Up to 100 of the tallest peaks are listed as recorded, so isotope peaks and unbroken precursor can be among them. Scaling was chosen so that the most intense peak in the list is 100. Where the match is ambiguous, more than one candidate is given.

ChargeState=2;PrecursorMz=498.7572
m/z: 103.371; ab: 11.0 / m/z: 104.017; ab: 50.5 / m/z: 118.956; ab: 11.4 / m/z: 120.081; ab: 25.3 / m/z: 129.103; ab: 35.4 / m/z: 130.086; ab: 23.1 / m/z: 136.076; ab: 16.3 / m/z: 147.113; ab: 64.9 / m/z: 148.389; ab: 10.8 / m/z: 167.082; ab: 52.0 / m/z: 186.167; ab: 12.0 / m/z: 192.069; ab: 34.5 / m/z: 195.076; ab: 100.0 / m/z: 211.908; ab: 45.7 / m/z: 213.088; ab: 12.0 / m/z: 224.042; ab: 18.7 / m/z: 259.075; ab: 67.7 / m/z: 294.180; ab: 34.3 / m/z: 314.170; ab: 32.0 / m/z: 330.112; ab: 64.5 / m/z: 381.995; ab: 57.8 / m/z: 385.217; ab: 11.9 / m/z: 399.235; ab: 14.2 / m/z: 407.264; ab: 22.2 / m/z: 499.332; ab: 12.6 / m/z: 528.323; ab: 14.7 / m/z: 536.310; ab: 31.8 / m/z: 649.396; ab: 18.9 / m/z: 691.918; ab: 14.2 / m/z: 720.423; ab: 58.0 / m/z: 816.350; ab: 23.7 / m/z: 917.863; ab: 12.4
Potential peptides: {"EM(ox)ALELFK": 0.99}
Molecular formula: C45H73N9O14S | Precursor error: +0.1 ppm | Intensity explained: 48% | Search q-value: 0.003 | Species: Bacillus subtilis | Neutral mass: 995.500 Da | Residues the ladder does not order: E1-M2
Annotation: 259.075 = b2-H2O, 147.113 = y1, 330.112 = b3-H2O, 720.423 = y6, 129.103 = y1-H2O, 294.180 = y2, 314.170 = internal-ALE, 536.310 = y4, 120.081 = immonium F, 130.086 = y1-NH3, 407.264 = y3, 649.396 = y5, 213.088 = b2-CH4SO

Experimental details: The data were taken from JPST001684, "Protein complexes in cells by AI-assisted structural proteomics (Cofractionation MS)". This one is from Bacillus subtilis subsp. subtilis str. 168. Sample details: strain: 168. Protease: trypsin. These spectra were measured on Q Exactive.